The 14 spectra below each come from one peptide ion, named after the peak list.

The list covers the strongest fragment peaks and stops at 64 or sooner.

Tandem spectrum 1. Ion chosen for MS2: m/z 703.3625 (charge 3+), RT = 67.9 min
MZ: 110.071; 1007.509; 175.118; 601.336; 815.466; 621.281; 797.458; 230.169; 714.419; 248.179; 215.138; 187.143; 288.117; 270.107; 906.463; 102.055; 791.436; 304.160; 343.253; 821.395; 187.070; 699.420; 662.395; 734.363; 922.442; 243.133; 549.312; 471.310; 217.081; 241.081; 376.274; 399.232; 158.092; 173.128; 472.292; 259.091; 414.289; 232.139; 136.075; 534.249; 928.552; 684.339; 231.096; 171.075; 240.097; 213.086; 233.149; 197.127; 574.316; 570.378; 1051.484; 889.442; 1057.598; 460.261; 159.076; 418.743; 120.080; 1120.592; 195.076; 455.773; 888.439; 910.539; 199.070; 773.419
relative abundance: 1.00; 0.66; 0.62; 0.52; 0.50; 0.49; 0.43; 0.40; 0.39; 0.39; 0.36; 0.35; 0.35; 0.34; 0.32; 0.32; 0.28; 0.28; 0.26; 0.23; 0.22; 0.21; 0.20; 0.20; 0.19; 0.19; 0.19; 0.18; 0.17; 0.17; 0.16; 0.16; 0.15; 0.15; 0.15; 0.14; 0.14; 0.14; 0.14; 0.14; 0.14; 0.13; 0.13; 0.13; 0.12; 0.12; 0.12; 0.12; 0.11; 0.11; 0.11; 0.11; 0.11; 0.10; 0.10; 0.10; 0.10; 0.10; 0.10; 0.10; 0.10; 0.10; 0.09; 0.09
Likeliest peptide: (tmt)-LEELTLEETSISTEER 99%
Explained intensity: 39%
Backbone bonds with an ion: 14 of 15
Species: Mus musculus
Peak identities: 102.055 (immonium E), 158.092 (y1-NH3), 175.118 (y1), 230.169 (tag ion), 304.160 (y2), 343.253 (b1), 472.292 (b2), 534.249 (y4), 601.336 (b3), 621.281 (y5), 714.419 (b4), 734.363 (y6), 797.458 (b5-H2O), 815.466 (b5), 821.395 (y7), 910.539 (b6-H2O), 922.442 (y8), 928.552 (b6), 1051.484 (y9), 1057.598 (b7)

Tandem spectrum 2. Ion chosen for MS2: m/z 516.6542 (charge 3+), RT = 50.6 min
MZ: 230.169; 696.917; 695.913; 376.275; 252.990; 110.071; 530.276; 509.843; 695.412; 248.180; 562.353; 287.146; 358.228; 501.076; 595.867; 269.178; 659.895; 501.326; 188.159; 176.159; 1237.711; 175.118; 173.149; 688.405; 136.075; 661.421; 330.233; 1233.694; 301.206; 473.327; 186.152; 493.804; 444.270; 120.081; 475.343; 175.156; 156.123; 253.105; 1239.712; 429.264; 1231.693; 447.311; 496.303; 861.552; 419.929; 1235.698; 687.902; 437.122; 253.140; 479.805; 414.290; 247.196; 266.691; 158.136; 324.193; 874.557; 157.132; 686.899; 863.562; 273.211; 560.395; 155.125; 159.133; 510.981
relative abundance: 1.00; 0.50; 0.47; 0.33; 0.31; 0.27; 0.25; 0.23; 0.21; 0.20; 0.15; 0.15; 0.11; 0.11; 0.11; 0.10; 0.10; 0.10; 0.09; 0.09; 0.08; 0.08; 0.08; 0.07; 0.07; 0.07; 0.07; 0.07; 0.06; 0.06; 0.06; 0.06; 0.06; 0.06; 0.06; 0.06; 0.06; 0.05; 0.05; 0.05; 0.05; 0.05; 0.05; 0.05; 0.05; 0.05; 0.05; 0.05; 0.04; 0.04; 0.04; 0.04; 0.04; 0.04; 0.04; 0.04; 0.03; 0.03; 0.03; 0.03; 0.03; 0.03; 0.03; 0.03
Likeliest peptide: (tmt)-QGDK(tmt)VWK(tmt) 99%
Explained intensity: 36%
Backbone bonds with an ion: 5 of 6
Species: Mus musculus
Peak identities: 230.169 (tag ion), 330.233 (a1), 358.228 (b1), 376.275 (y1), 444.270 (b4^2), 493.804 (b5^2), 501.326 (y4-NH3^2), 509.843 (y4^2), 510.981 (parent-NH3^3), 530.276 (b3), 562.353 (y2), 595.867 (y6^2), 661.421 (y3)

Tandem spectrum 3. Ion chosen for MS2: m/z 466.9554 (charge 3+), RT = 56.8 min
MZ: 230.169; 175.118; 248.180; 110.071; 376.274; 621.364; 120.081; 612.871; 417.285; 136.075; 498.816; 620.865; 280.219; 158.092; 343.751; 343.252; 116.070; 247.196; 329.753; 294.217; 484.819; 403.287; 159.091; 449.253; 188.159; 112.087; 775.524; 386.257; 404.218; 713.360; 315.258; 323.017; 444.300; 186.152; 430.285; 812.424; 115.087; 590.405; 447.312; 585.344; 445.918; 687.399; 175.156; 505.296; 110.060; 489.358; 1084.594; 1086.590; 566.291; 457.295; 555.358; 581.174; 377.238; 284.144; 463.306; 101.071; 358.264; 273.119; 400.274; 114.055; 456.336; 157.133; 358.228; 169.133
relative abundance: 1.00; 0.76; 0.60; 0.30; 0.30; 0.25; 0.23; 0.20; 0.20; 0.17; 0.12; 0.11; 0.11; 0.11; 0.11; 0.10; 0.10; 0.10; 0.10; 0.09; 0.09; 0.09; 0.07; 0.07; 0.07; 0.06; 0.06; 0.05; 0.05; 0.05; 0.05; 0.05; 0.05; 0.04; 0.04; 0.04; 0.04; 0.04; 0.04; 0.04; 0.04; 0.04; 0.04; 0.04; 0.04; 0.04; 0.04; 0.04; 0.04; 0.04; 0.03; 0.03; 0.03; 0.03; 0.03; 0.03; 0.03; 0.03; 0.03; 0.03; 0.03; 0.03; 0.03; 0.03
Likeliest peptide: (tmt)-K(tmt)VFYIDR 99%
Explained intensity: 46%
Backbone bonds with an ion: 6 of 6
Species: Mus musculus
Peak identities: 112.087 (immonium R-NH3), 120.081 (immonium F), 136.075 (immonium Y), 158.092 (y1-NH3), 175.118 (y1), 230.169 (tag ion), 273.119 (y2-NH3), 294.217 (b1^2), 343.751 (b2^2), 417.285 (b3^2), 498.816 (b4^2), 555.358 (b5^2), 566.291 (y4), 612.871 (b6^2), 713.360 (y5), 812.424 (y6)

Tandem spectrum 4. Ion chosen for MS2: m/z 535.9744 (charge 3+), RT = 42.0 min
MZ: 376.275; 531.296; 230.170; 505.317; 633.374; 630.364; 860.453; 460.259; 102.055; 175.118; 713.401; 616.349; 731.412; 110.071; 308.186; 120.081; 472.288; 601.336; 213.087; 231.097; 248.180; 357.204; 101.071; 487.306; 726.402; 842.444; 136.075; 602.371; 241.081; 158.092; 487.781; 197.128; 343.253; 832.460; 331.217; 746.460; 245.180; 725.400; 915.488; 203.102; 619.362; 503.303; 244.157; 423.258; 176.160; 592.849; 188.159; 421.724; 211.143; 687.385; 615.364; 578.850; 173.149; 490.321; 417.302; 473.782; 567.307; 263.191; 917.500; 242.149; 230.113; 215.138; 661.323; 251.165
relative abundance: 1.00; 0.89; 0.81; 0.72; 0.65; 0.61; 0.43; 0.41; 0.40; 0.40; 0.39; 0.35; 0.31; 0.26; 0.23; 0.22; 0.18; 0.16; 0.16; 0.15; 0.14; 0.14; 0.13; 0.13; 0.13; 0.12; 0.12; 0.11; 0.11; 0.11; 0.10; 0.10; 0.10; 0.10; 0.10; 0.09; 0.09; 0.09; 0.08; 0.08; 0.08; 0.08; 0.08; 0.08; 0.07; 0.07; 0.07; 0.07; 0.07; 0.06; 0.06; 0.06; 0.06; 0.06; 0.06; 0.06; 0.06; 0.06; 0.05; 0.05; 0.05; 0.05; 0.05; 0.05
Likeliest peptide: (tmt)-TEAVTEIQEK(tmt) 99%
Explained intensity: 70%
Backbone bonds with an ion: 9 of 9
Species: Mus musculus
Peak identities: 101.071 (immonium Q), 102.055 (immonium E), 203.102 (TE-CO internal), 213.087 (TE-H2O internal), 230.170 (tag ion), 231.097 (TE internal), 242.149 (IQ internal), 244.157 (y2-H2O^2), 308.186 (y3-H2O^2), 331.217 (b1), 376.275 (y1), 460.259 (b2), 487.306 (y2-H2O), 503.303 (a3), 505.317 (y2), 531.296 (b3), 602.371 (a4), 615.364 (y3-H2O), 616.349 (y3-NH3), 630.364 (b4), 633.374 (y3), 713.401 (b5-H2O), 731.412 (b5), 746.460 (y4), 832.460 (a6), 842.444 (b6-H2O), 860.453 (b6)

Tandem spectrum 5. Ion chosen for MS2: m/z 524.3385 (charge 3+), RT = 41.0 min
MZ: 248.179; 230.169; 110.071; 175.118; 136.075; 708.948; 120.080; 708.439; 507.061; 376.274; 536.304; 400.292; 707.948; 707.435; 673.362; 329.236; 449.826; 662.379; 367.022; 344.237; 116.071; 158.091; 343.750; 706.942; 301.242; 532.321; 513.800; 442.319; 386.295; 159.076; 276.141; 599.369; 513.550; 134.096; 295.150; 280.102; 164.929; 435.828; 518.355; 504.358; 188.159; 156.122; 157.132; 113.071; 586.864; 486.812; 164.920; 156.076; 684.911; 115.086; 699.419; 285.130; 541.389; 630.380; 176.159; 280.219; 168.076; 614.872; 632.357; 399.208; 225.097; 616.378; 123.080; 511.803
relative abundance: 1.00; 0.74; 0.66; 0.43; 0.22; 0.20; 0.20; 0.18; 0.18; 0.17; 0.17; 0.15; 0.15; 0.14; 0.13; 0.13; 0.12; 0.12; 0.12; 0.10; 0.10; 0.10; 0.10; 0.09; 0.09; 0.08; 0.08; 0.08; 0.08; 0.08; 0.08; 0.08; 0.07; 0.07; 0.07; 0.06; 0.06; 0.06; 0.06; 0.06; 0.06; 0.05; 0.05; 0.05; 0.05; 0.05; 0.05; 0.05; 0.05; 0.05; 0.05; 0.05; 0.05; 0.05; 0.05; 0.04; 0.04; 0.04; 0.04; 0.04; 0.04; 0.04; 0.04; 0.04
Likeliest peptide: (tmt)-VK(tmt)LVHC(cam)K(tmt) 99%
Explained intensity: 32%
Backbone bonds with an ion: 6 of 6
Species: Mus musculus
Peak identities: 110.071 (immonium H), 230.169 (tag ion), 301.242 (a1), 329.236 (b1), 343.750 (b2^2), 376.274 (y1), 400.292 (b3^2), 449.826 (b4^2), 518.355 (b5^2), 536.304 (y2), 673.362 (y3)

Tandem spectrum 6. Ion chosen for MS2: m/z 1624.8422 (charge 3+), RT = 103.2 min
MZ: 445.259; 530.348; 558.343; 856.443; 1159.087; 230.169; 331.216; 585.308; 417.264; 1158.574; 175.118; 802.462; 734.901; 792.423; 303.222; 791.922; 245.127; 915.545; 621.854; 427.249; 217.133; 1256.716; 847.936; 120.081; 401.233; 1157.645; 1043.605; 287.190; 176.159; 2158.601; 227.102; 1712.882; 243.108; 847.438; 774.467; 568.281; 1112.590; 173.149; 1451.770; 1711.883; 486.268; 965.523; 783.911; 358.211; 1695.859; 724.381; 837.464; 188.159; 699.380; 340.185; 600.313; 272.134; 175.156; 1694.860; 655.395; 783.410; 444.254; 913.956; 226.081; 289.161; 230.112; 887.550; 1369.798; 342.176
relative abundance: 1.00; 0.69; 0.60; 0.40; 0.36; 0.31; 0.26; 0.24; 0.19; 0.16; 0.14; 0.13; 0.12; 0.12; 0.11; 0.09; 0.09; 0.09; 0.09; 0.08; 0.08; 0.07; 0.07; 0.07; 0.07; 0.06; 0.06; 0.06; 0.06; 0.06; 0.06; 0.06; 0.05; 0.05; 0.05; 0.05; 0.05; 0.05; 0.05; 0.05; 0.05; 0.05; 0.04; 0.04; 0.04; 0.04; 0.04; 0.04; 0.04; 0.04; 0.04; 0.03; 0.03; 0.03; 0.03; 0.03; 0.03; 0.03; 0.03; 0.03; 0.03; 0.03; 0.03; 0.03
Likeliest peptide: (tmt)-TNIPFLQNVLNNQQFLAGTVDTQFIDENPELFQLRPAQNR 90%
Explained intensity: 87%
Backbone bonds with an ion: 18 of 39
Peak identities: 120.081 (immonium F), 175.118 (y1), 217.133 (PF-CO internal), 227.102 (PE internal), 230.112 (TQ internal), 230.169 (tag ion), 243.108 (QN internal), 245.127 (PF internal), 272.134 (y2-NH3), 289.161 (y2), 303.222 (a1), 331.216 (b1), 340.185 (PEL internal), 342.176 (QNV internal), 358.211 (IPF internal), 417.264 (a2), 427.249 (b2-H2O), 445.259 (b2), 486.268 (PFLQ internal), 530.348 (a3), 558.343 (b3), 568.281 (y5-NH3), 585.308 (y5), 600.313 (PFLQN internal), 621.854 (y10^2), 655.395 (b4), 699.380 (PFLQNV internal), 724.381 (y6-NH3), 734.901 (y12^2), 774.467 (a5), 783.410 (y13-NH3^2), 783.911 (y13-NH3^2 13C), 791.922 (y13^2), 792.423 (y13^2 13C), 802.462 (b5), 837.464 (y7-NH3), 847.438 (y14-H2O^2), 847.936 (y14-NH3^2), 856.443 (y14^2), 887.550 (a6), 913.956 (y15^2), 915.545 (b6), 965.523 (y8-NH3), 1043.605 (b7), 1112.590 (y9-NH3), 1157.645 (b8), 1256.716 (b9), 1369.798 (b10), 1451.770 (y12-NH3), 1694.860 (y14-NH3), 1695.859 (y14-NH3 13C), 1711.883 (y14), 1712.882 (y14 13C)

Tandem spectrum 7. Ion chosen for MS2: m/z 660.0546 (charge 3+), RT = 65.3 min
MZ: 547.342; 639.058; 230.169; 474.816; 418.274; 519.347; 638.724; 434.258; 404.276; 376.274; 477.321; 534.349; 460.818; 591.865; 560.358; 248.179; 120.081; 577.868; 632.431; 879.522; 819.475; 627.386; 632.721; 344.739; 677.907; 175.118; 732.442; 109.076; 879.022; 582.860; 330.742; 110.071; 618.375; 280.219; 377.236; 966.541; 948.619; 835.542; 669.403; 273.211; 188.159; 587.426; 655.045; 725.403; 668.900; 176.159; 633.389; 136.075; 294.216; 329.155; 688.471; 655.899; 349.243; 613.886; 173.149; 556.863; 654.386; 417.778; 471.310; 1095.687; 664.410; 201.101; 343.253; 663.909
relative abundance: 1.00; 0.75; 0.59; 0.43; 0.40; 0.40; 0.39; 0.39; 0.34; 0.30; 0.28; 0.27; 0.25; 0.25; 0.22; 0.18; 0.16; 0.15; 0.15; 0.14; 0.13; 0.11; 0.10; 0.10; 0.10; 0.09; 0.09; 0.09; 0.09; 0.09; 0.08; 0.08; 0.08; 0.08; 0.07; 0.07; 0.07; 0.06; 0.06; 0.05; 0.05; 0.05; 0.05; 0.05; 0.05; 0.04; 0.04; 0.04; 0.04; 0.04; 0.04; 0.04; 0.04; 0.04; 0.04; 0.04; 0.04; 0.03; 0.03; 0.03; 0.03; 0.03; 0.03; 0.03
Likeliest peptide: (tmt)-K(tmt)TFLFSATM(ox)TK(tmt) 99%
Explained intensity: 52%
Backbone bonds with an ion: 10 of 10
Species: Mus musculus
Peak identities: 120.081 (immonium F), 230.169 (tag ion), 294.216 (b1^2), 344.739 (b2^2), 376.274 (y1), 418.274 (b3^2), 474.816 (b4^2), 477.321 (y2), 560.358 (y3-CH4SO), 582.860 (b6-H2O^2), 587.426 (b1), 591.865 (b6^2), 618.375 (b7-H2O^2), 627.386 (b7^2), 638.724 (parent-CH4SO^3), 639.058 (parent-CH4SO^3 13C), 654.386 (parent-NH3^3), 668.900 (b8-H2O^2), 669.403 (b8-H2O^2 13C), 677.907 (b8^2), 688.471 (b2), 725.403 (y4), 732.442 (y5-CH4SO), 819.475 (y6-CH4SO), 835.542 (b3), 948.619 (b4), 966.541 (y7-CH4SO), 1095.687 (b5)

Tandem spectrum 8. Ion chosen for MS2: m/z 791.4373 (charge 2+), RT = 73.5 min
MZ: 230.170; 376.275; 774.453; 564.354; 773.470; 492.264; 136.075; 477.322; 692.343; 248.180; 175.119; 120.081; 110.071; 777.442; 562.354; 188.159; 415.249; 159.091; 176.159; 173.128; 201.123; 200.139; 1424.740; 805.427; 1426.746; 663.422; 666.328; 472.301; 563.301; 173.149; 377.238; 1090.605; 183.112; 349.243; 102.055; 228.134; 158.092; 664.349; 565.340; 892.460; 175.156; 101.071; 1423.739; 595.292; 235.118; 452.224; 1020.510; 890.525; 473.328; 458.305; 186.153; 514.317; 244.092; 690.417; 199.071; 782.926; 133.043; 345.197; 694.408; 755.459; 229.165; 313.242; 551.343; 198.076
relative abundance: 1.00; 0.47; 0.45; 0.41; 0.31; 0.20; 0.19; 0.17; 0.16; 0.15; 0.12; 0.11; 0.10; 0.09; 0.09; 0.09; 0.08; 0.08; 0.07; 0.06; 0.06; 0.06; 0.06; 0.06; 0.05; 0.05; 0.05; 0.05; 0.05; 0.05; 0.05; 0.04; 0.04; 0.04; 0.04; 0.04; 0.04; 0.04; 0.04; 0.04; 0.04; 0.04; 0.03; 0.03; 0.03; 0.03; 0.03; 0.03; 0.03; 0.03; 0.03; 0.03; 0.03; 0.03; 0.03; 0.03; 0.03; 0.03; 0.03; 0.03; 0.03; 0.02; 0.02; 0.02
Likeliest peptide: (tmt)-FDAEISQWK(tmt) 99%
Explained intensity: 45%
Backbone bonds with an ion: 8 of 8
Species: Mus musculus
Peak identities: 101.071 (immonium Q), 102.055 (immonium E), 120.081 (immonium F), 159.091 (immonium W), 230.170 (tag ion), 349.243 (a1), 376.275 (y1), 377.238 (b1), 492.264 (b2), 562.354 (y2), 563.301 (b3), 664.349 (a4), 690.417 (y3), 692.343 (b4), 777.442 (y4), 782.926 (parent-NH3^2), 805.427 (b5), 890.525 (y5), 892.460 (b6), 1020.510 (b7), 1090.605 (y7)

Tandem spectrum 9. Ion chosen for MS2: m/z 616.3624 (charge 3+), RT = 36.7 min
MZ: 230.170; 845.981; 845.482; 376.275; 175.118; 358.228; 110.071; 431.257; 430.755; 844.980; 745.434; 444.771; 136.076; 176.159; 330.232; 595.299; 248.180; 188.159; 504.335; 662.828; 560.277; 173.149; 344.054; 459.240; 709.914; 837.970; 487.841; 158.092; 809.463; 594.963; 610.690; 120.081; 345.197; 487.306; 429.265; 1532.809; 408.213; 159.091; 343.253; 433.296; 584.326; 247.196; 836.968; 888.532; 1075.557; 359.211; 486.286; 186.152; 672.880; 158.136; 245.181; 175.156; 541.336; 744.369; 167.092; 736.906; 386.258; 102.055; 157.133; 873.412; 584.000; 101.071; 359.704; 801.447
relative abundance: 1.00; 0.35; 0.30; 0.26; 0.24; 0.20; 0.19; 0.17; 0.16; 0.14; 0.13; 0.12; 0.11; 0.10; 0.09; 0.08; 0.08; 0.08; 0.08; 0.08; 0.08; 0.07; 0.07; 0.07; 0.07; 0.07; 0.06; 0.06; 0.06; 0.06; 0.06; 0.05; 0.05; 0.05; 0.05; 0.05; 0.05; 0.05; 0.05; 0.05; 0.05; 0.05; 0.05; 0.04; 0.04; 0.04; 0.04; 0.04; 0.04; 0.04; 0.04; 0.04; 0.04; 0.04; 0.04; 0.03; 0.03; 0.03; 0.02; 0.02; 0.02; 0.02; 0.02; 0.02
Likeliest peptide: (tmt)-QAGEEEK(tmt)LQK(tmt) 99%
Explained intensity: 37%
Backbone bonds with an ion: 7 of 9
Species: Mus musculus
Peak identities: 101.071 (immonium Q), 102.055 (immonium E), 230.170 (tag ion), 330.232 (a1), 358.228 (b1), 376.275 (y1), 429.265 (b2), 486.286 (b3), 487.306 (y2-NH3), 487.841 (y4^2), 504.335 (y2), 610.690 (parent-NH3^3), 709.914 (y8^2), 744.369 (b5), 745.434 (y9^2), 873.412 (b6)

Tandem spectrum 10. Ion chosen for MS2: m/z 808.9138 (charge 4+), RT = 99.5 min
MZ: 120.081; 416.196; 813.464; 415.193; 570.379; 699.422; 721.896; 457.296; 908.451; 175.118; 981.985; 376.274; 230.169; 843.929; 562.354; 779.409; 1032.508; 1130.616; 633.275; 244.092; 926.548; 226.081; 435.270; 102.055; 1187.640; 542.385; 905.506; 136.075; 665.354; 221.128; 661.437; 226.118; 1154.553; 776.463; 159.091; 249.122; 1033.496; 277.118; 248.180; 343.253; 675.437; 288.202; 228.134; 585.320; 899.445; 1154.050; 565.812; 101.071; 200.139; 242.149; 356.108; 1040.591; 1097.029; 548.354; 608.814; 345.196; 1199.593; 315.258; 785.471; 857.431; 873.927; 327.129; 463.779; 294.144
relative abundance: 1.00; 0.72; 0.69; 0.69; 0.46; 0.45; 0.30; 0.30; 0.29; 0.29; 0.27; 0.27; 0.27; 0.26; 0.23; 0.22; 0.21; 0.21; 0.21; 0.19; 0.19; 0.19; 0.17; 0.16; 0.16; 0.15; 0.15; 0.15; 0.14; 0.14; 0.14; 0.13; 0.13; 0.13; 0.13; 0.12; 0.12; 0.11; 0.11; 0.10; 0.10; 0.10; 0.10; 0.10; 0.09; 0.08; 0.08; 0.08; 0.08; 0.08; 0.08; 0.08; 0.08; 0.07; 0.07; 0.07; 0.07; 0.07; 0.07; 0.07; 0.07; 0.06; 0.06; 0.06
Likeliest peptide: (tmt)-IGGLENLNETFEEDIIQSVLRPSNC(cam)R 99%
Explained intensity: 64%
Backbone bonds with an ion: 17 of 25
Species: Mus musculus
Peak identities: 101.071 (immonium Q), 102.055 (immonium E), 120.081 (immonium F), 175.118 (y1), 200.139 (NL-CO internal), 221.128 (TF-CO internal), 226.081 (EN-H2O internal), 228.134 (NL internal), 230.169 (tag ion), 242.149 (IQ internal), 244.092 (EN internal), 249.122 (TF internal), 277.118 (FE internal), 315.258 (a1), 343.253 (b1), 457.296 (b3), 542.385 (a4), 570.379 (b4), 608.814 (y10^2), 633.275 (y5), 665.354 (y11^2), 699.422 (b5), 721.896 (y12^2), 779.409 (y13^2), 785.471 (a6), 813.464 (b6), 843.929 (y14^2), 899.445 (y15-H2O^2), 908.451 (y15^2), 926.548 (b7), 981.985 (y16^2), 1032.508 (y17^2), 1040.591 (b8), 1097.029 (y18^2), 1154.050 (y19^2), 1154.553 (y19^2 13C), 1199.593 (y10-NH3)

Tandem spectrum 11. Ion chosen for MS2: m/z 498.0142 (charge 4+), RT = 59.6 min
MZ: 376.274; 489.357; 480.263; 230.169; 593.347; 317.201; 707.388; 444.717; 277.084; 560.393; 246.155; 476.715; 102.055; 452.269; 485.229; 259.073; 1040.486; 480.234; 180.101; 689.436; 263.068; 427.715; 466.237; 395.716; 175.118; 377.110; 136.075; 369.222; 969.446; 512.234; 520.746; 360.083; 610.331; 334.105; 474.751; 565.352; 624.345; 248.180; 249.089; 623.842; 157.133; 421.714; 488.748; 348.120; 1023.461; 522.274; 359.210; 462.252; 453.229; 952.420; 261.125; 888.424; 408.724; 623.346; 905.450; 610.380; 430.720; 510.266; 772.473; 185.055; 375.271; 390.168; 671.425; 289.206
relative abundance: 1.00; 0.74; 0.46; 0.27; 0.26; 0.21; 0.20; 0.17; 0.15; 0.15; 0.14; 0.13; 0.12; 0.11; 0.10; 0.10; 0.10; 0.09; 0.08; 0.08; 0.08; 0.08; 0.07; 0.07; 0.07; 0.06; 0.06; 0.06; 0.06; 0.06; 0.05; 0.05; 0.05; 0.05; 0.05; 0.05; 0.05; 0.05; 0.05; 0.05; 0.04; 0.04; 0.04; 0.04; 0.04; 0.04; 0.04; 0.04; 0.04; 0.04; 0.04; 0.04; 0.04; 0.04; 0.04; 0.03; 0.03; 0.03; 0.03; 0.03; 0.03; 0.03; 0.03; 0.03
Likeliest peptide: (tmt)-SYLNM(ox)DAIM(ox)EAIK(tmt) 99%
Explained intensity: 70%
Backbone bonds with an ion: 10 of 12
Species: Mus musculus
Peak identities: 102.055 (immonium E), 136.075 (immonium Y), 230.169 (tag ion), 249.089 (M(ox)E-CO internal), 259.073 (M(ox)E-H2O internal), 261.125 (IM(ox) internal), 263.068 (M(ox)D internal), 277.084 (M(ox)E internal), 289.206 (a1), 317.201 (b1), 334.105 (M(ox)DA internal), 348.120 (M(ox)EA internal), 376.274 (y1), 377.110 (NM(ox)D internal), 390.168 (IM(ox)E internal), 452.269 (a2), 462.252 (b2-H2O), 480.263 (b2), 489.357 (y2), 560.393 (y3), 565.352 (a3), 593.347 (b3), 671.425 (y4-H2O), 689.436 (y4), 707.388 (b4), 772.473 (y5-CH4SO), 905.450 (b6-CH4SO), 952.420 (b6-NH3), 969.446 (b6), 1023.461 (b7-NH3), 1040.486 (b7)

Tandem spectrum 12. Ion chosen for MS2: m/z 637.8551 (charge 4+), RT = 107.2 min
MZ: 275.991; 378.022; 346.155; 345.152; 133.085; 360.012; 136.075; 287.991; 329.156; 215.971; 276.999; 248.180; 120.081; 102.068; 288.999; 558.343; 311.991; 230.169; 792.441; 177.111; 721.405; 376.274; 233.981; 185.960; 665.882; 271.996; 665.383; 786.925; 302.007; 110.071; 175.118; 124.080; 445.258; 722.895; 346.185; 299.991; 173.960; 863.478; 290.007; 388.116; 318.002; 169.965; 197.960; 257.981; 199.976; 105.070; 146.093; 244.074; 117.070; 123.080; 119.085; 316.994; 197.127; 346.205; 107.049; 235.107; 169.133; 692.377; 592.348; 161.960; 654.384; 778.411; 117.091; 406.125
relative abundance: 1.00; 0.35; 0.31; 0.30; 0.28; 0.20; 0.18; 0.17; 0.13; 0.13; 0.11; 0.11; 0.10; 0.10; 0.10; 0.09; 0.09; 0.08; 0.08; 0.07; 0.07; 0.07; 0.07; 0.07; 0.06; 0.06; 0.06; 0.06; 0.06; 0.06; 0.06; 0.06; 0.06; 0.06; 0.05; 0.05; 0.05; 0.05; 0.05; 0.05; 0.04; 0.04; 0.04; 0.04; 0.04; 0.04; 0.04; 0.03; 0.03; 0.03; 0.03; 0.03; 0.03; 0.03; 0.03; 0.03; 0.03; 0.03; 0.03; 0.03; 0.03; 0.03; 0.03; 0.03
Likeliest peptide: (tmt)-NTIYAALQDFAQVTLREPLR 90%
Explained intensity: 17%
Backbone bonds with an ion: 9 of 19
Species: Mus musculus
Peak identities: 120.081 (immonium F), 136.075 (immonium Y), 175.118 (y1), 230.169 (tag ion), 445.258 (b2), 558.343 (b3), 665.383 (y11^2), 665.882 (y11^2 13C), 721.405 (b4), 722.895 (y12^2), 778.411 (y13-NH3^2), 786.925 (y13^2), 792.441 (b5), 863.478 (b6)

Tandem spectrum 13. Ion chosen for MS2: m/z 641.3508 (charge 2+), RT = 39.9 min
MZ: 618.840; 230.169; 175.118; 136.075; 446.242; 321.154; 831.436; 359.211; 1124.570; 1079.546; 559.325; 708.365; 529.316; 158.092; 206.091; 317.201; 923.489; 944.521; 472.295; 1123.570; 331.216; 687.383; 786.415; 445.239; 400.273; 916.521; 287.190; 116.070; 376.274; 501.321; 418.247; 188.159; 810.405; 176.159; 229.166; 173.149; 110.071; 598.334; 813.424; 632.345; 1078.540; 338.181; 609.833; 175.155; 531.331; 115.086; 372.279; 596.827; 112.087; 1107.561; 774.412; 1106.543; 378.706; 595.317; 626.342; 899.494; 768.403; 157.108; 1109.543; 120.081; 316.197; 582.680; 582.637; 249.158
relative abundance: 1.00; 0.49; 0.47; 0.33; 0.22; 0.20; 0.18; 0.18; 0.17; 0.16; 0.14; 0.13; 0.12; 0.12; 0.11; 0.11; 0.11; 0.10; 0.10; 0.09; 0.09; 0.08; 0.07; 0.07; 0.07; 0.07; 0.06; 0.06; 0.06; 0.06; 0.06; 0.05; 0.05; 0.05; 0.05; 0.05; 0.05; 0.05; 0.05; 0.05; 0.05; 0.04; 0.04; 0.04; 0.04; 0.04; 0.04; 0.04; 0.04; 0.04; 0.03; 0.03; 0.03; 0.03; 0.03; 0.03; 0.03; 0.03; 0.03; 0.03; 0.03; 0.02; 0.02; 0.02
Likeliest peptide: (tmt)-ELSQSGLYR 99%
Explained intensity: 46%
Backbone bonds with an ion: 8 of 8
Species: Mus musculus
Peak identities: 112.087 (immonium R-NH3), 136.075 (immonium Y), 157.108 (y1-H2O), 158.092 (y1-NH3), 175.118 (y1), 230.169 (tag ion), 321.154 (y2-NH3), 331.216 (a1), 338.181 (y2), 359.211 (b1), 472.295 (b2), 531.331 (a3), 559.325 (b3), 595.317 (y5), 632.345 (parent-H2O^2), 687.383 (b4), 774.412 (b5), 810.405 (y7), 813.424 (b6-H2O), 831.436 (b6), 916.521 (a7), 923.489 (y8), 944.521 (b7)

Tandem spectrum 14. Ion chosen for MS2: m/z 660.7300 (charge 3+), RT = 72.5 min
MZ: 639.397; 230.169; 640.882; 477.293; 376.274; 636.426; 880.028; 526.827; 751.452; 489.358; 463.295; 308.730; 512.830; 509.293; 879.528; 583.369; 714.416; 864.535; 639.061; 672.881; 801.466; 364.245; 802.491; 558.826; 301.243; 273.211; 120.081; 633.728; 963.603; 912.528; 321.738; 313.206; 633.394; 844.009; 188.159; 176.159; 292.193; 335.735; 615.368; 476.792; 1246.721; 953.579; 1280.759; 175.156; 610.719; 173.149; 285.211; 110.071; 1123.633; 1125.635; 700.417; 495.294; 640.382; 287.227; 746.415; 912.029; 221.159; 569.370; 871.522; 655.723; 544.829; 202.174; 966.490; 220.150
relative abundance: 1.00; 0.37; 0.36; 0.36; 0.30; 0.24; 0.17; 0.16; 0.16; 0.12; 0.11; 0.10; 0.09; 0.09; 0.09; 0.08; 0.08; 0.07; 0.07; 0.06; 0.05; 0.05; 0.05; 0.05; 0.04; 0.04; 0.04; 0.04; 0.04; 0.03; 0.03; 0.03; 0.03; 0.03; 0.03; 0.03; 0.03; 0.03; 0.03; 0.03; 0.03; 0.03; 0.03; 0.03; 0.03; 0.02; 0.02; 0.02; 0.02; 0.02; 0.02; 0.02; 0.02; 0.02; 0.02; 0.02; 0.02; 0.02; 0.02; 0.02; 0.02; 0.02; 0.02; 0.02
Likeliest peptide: (tmt)-M(ox)K(tmt)GPEVLDFIK(tmt) 99%
Explained intensity: 51%
Backbone bonds with an ion: 8 of 10
Species: Mus musculus
Peak identities: 120.081 (immonium F), 230.169 (tag ion), 376.274 (y1), 489.358 (y2), 509.293 (b5^2), 558.826 (b6^2), 615.368 (b7^2), 636.426 (y3), 639.397 (parent-CH4SO^3), 672.881 (b8^2), 746.415 (b9^2), 751.452 (y4), 802.491 (y10^2), 864.535 (y5), 953.579 (b5-CH4SO), 963.603 (y6), 1246.721 (y9), 1280.759 (b8-CH4SO)

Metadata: Taxon: Mus musculus. Streptavidin pull-down of p110δ-AviTag or control from lysates; in-gel trypsin digestion; TMT10plex labelling; high-pH reversed-phase fractionation; nLC-MS/MS on Q Exactive Plus with HCD. Recorded for this sample: material: CD4+ T cell blasts; extract: streptavidin affinity purification; mixed: p110δ-AviTag vs control pull-down, unstimulated vs TCR-stimulated. Enzyme used for proteolysis: trypsin. Spectra were acquired by HCD fragmentation; the instrument was Q Exactive Plus.